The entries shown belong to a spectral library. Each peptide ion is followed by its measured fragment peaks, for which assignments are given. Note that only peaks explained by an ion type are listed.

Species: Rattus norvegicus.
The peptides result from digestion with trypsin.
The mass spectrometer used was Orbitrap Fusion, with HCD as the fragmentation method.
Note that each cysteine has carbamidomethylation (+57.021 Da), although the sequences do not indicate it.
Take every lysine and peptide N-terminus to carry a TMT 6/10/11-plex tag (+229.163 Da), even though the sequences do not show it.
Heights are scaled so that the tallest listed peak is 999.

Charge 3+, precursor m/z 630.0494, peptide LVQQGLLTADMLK
197.128 66 internal LT-H2O
215.139 64 internal LT
230.170 681 tag ion
288.119 92 internal TAD
315.259 130 a1
343.255 391 b1
376.276 833 y1
414.328 78 a2
442.323 598 b2
489.360 425 y2
570.382 424 b3
620.401 316 y3
670.445 45 a4
698.440 184 b4
735.428 303 y4
738.435 56 b5-NH3
755.462 999 b5
806.465 172 y5
840.551 168 a6
868.546 450 b6
907.513 136 y6
981.631 104 b7
1020.597 45 y7
Reliability: near certain

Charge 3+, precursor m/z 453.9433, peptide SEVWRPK
159.092 448 imm W
230.170 607 tag ion
237.168 99 y2++
289.208 40 a1
306.706 45 y3-NH3++
317.203 129 b1
376.277 390 y1
408.259 55 y4++
418.251 145 a2
444.251 149 b5++
446.245 713 b2
457.793 136 y5++
473.329 999 y2
517.319 194 a3
522.314 40 y6++
545.314 544 b3
612.404 148 y3-NH3
703.398 52 a4
731.392 97 b4
798.483 64 y4-NH3
870.467 59 b5-NH3
Reliability: near certain

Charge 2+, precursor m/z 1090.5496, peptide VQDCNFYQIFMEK
120.081 102 imm F
133.043 25 imm C(cam)
136.075 88 imm Y
230.170 999 tag ion
301.244 181 a1
329.238 252 b1
376.276 210 y1
390.109 25 internal DCN
422.149 40 internal CNF
429.302 33 a2
457.297 100 b2
505.318 79 y2
572.325 223 b3
636.359 73 y3
704.363 26 a4
732.355 58 b4
783.429 54 y4
818.407 41 a5
819.405 41 a5 isotope
846.398 102 b5
896.512 29 y5
965.473 64 a6
993.466 84 b6
994.469 100 b6 isotope
1156.530 41 b7
1157.532 51 b7 isotope
1284.597 26 b8
Reliability: near certain